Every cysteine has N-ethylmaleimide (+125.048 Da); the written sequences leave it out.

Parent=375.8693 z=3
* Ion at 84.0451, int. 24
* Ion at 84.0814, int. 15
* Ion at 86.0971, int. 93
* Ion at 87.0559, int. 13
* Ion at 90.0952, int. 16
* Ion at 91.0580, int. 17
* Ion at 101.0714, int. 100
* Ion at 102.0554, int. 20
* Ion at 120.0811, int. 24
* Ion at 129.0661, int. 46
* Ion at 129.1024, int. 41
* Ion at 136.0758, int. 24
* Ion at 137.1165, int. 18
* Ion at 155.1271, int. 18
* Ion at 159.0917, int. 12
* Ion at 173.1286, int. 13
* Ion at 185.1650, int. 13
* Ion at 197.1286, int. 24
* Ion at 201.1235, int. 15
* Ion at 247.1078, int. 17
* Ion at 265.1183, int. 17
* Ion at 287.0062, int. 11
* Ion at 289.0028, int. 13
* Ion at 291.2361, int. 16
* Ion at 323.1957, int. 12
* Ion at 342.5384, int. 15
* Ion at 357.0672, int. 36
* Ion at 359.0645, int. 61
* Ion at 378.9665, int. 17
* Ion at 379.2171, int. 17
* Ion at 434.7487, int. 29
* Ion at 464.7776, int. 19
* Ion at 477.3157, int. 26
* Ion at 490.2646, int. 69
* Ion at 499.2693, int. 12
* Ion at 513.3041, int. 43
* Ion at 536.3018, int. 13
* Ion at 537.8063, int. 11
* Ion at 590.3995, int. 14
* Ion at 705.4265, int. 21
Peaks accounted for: immonium E-H2O (84.0451) | immonium L/I (86.0971) | a2 (101.0714) | immonium E (102.0554) | b2 (129.0661) | immonium Y (136.0758) | y1-H2O (137.1165) | y1 (155.1271) | immonium W (159.0917) | y2 (291.2361) | internal-WK(+8) (323.1957) | y6(2+) (434.7487) | y3 (477.3157) | y7-H2O(2+) (490.2646) | y7(2+) (499.2693) | y4 (590.3995) | y5 (705.4265)
Leading candidate: GAEYDIWK(+8)K(+8) [confident]
Elemental formula: C40[13C]12H76N8[15N]4O15; Calculated mass: 1124.5837 Da; Precursor error: +2.1 ppm; Source protein: Tubulin-specific chaperone E (Tbce, A1Z6J5); Organism: Drosophila melanogaster; Neutral mass: 1124.586 Da; Residues the ladder does not order: G1-A2

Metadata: Source species: Drosophila melanogaster. Experimental condition: strain: S2R+; material: cells; silac mix: Hakai knockdown (heavy) vs lacZ control knockdown (light), forward. Enzymatic digestion was performed using trypsin. Run on Q Exactive Plus, fragmented with HCD.